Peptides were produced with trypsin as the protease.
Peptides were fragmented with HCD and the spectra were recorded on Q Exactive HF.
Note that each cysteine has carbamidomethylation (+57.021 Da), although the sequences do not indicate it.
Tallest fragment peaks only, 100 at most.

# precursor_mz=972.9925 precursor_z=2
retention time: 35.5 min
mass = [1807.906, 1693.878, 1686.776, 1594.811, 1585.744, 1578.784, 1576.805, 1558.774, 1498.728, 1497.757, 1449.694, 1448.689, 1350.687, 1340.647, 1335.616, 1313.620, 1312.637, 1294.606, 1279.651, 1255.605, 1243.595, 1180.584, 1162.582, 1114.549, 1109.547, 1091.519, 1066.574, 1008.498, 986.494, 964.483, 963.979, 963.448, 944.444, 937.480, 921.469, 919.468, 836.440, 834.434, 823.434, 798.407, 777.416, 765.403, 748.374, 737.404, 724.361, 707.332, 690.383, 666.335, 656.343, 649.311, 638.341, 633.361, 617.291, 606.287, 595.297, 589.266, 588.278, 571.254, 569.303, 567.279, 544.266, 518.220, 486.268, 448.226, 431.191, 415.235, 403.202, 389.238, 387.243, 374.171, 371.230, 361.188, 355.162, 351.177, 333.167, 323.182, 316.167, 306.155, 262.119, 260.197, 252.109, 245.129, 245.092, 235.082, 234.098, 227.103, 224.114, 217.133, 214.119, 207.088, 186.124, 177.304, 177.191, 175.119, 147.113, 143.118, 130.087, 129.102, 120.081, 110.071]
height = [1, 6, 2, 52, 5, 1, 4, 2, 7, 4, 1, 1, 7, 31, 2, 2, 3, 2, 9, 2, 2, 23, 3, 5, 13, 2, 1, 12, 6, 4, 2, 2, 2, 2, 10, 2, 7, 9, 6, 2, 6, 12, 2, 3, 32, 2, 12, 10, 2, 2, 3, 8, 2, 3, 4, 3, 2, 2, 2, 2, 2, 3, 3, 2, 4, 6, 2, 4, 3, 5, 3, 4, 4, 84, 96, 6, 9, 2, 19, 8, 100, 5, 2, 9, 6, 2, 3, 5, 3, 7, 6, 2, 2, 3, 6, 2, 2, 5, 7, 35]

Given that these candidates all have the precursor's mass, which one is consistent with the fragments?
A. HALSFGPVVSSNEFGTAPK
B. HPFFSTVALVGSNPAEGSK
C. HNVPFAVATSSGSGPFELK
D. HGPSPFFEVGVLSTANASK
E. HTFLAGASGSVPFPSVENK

C

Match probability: 0.99
Annotation: b2 = 252.109 | b3-H2O = 333.167 | b3 = 351.177 | y16 = 1594.811 | imm(H) = 110.071 | y12 = 1180.584 | y11 = 1109.547 | y10 = 1008.498 | y6 = 690.383 | b7 = 765.403 | b6 = 666.335 | y9 = 921.469 | y8 = 834.434 | PFA internal = 316.167 | y13 = 1279.651 | b2-NH3 = 235.082 | y5 = 633.361 | y2 = 260.197 | b8 = 836.440 | y14 = 1350.687 | imm(F) = 120.081 | y7 = 777.416 | VPFA internal = 415.235 | a3 = 323.182 | b2-H2O = 234.098 | y1 = 147.113 | y17 = 1693.878 | NV-CO internal = 186.124 | y1-H2O = 129.102 | PF-CO internal = 217.133 | PFE internal = 374.171 | PF internal = 245.129 | y15 = 1497.757 | parent-NH3++ = 964.483 | y16-H2O = 1576.805 | GPFE internal = 431.191 | y3 = 389.238 | b5 = 595.297 | a2 = 224.114 | y3-H2O = 371.230 | PFAVA internal = 486.268 | NV internal = 214.119 | b14 = 1312.637 | a7 = 737.404 | a6 = 638.341 | y12-H2O = 1162.582 | b9 = 937.480 | y1-NH3 = 130.087 | b13 = 1255.605 | b6-NH3 = 649.311 | b7-NH3 = 748.374 | parent-H2O++ = 963.979 | b14-H2O = 1294.606 | b4 = 448.226 | y18 = 1807.906